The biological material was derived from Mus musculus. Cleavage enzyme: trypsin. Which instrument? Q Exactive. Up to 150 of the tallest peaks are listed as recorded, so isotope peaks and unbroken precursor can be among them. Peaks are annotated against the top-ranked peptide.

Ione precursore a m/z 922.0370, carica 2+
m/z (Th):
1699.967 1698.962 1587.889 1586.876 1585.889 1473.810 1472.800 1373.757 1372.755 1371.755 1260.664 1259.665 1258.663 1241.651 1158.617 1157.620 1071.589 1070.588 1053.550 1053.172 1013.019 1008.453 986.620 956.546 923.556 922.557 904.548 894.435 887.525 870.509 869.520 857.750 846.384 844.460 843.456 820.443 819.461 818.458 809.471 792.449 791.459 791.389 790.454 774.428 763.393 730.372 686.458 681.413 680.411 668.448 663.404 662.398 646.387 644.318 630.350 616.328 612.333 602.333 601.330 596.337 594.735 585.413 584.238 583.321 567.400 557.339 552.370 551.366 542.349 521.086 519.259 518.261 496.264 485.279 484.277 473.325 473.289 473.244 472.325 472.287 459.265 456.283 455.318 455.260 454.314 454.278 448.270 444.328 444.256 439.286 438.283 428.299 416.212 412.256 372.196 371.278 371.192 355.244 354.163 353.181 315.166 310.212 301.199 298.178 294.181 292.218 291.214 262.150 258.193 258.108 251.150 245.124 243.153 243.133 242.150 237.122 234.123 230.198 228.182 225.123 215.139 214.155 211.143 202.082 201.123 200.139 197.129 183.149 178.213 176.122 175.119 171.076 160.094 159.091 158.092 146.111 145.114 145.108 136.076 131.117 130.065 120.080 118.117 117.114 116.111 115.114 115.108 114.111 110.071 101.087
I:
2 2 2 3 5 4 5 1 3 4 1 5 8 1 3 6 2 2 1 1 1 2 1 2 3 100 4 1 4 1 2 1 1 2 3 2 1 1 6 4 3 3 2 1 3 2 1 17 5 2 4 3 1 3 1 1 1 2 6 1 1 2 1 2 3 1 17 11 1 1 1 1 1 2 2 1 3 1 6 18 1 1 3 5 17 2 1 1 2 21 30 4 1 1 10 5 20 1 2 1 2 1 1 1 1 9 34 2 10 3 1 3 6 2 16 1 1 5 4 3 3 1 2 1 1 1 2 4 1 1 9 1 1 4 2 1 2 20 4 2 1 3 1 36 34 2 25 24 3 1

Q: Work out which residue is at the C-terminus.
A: Residue: arginine (R).

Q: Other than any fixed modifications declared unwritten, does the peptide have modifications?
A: Yes, report an iTRAQ 4-plex tag on the N-terminus.

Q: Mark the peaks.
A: 175.12 = y1 | 262.15 = y2 | 472.29 = y4 | 601.33 = y5 | 730.37 = y6 | 843.46 = y7 | 956.55 = y8 | 1070.59 = y9 | 1157.62 = y10 | 1258.66 = y11 | 1371.76 = y12 | 1472.80 = y13 | 1585.89 = y14 | 258.19 = b1 | 371.28 = b2 | 472.33 = b3 | 585.41 = b4 | 686.46 = b5 | 887.53 = b7 | 158.09 = y1-NH3 | 245.12 = y2-NH3 | 454.28 = y4-H2O | 455.26 = y4-NH3 | 583.32 = y5-H2O | 1053.55 = y9-NH3 | 1241.65 = y11-NH3 | 454.31 = b3-H2O | 567.40 = b4-H2O | 668.45 = b5-H2O | 869.52 = b7-H2O | 870.51 = b7-NH3 | 230.20 = a1 | 444.33 = a3 | 298.18 = internal-PLS | 315.17 = internal-SNL | 416.21 = internal-LTSN | 145.11 = cleaved tag | 114.11 = tag reporter | 115.11 = tag reporter | 115.11 = tag reporter | 116.11 = tag reporter | 117.11 = tag reporter | 118.12 = tag reporter M+1 | 146.11 = cleaved tag M+1 | 176.12 = y1 M+1 | 455.32 = b3-H2O M+1 | 473.29 = y4 M+1 | 473.33 = b3 M+1 | 602.33 = y5 M+1 | 844.46 = y7 M+1 | 1071.59 = y9 M+1 | 1158.62 = y10 M+1 | 1259.67 = y11 M+1 | 1260.66 = y11 M+2 | 1372.76 = y12 M+1 | 1373.76 = y12 M+2 | 1473.81 = y13 M+1

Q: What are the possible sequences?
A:
1) (+144.10)-ILTLTSNLLEEPLSR [0.99]

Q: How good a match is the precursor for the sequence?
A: The deviation from the calculated m/z of 922.0365 is +0.6 ppm.

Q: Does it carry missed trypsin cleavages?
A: There are none.